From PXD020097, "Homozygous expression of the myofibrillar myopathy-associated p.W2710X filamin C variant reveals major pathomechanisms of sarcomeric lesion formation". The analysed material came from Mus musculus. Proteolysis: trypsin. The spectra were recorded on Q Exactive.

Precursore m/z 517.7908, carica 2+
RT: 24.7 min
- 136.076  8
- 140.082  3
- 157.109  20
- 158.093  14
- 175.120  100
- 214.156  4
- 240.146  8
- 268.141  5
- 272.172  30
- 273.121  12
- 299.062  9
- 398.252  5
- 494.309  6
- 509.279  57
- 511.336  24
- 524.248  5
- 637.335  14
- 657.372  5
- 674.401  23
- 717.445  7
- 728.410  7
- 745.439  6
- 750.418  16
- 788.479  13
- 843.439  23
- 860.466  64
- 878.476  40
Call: RQILYADR - 99%
Modifications: none; Elemental formula: C45H75N15O13; Calculated monoisotopic mass: 1033.5669 Da; Precursor error: +0.2 ppm; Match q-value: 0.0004; Protein: Myomesin-3 (Myom3, A2ABU4); Protein's organism: Mus musculus; Residues whose order the peaks leave open: none
Peaks accounted for: 136.076 = imm. Y | 157.109 = y1-18 | 158.093 = y1-17 | 175.120 = y1 | 268.141 = b2-17 | 273.121 = y2-17 | 398.252 = b3 | 494.309 = b4-17 | 509.279 = prec-17^2+ | 511.336 = b4 | 524.248 = y4 | 637.335 = y5 | 657.372 = b5-17 | 674.401 = b5 | 717.445 = a6 | 728.410 = b6-17 | 745.439 = b6 | 750.418 = y6 | 843.439 = b7-17 | 860.466 = b7 | 878.476 = y7